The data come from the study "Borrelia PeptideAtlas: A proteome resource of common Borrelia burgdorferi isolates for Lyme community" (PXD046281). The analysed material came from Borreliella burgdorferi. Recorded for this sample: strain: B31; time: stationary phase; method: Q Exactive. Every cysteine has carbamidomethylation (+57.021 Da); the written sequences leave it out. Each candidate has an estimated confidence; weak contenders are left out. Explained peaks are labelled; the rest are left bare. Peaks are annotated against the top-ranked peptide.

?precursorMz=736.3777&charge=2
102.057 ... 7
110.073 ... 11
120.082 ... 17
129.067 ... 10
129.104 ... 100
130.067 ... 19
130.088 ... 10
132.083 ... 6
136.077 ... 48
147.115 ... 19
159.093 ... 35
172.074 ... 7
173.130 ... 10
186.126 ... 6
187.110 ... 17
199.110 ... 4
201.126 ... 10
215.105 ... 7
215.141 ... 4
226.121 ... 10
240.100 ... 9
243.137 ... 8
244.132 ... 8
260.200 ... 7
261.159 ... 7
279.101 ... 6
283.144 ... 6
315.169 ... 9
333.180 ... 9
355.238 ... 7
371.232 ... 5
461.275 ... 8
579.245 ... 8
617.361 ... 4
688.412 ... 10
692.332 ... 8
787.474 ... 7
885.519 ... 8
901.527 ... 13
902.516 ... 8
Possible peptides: unknown